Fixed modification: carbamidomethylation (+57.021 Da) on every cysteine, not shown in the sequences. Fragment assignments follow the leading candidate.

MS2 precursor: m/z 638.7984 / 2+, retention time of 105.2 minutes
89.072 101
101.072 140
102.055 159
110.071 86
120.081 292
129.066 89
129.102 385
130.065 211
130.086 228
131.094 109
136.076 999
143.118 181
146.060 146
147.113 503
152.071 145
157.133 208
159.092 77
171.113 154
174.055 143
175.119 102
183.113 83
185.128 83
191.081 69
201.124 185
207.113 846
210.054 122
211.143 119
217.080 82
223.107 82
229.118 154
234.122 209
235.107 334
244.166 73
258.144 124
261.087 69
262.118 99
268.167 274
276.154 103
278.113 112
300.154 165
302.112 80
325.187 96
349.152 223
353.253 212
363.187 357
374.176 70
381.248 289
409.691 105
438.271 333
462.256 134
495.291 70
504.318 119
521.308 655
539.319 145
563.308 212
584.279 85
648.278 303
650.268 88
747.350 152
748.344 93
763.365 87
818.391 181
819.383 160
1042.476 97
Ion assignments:
ion	m/z
immonium Y	136.08
a(2)	207.11
y(1)	147.11
y(1)-H2O	129.10
y(3)	363.19
b(2)	235.11
immonium F	120.08
y(1)-NH3	130.09
b(3)	349.15
y(5)	563.31
immonium E	102.06
y(4)	462.26
y(2)-H2O	258.14
y(2)	276.15
y(8)	1042.48
y(6)-H2O	763.37
immonium W	159.09
Assignment: AYNFW(diox)TVSEK [90%]
Mods: dioxidation on W5 | Chemical formula: C59H81N13O19 | Monoisotopic mass: 1275.5772 Da | Precursor mass error: +4.0 ppm | Intensity explained: 42% | Bonds covered: 7 of 9 | Observed mass: 1275.582 Da | Residues the ladder does not order: A1-Y2, F4-W5

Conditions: Organisms in this study: Caenorhabditis elegans and Homo sapiens. Digestion protease: trypsin. Instrument: Q Exactive HF (fragmentation by HCD).